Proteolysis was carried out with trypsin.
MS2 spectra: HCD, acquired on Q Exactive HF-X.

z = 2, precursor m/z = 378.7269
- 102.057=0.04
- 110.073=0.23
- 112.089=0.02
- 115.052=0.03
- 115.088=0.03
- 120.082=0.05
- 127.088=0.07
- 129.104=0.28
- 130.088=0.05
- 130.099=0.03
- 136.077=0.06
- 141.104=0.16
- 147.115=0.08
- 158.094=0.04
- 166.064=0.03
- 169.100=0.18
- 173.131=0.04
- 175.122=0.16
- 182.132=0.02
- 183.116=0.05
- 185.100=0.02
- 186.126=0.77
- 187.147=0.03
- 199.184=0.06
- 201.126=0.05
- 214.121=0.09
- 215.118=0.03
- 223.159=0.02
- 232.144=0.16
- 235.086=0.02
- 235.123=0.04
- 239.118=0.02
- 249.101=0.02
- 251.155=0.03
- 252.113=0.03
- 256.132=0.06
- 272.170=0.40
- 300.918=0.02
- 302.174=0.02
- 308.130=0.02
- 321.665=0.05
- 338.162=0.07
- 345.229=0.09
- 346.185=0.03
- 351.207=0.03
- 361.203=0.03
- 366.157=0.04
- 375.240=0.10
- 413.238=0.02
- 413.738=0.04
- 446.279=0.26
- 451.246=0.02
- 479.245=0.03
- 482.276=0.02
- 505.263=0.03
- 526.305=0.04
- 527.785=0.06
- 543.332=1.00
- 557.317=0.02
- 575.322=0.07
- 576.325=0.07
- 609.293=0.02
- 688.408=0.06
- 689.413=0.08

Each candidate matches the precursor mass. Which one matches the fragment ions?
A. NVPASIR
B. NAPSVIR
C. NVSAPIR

A; NVPASIR.

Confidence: fairly high, 90%
Peak annotations: immonium R-NH3 = 112.09 | int PA-CO = 141.10 | y(1)-NH3 = 158.09 | int PA = 169.10 | int SI-CO = 173.13 | y(1) = 175.12 | int SI-H2O = 183.12 | a(2) = 186.13 | int SI = 201.13 | b(2) = 214.12 | int PAS = 256.13 | y(5)++ = 272.17 | y(3) = 375.24 | y(4) = 446.28 | y(5)-NH3 = 526.31 | y(5) = 543.33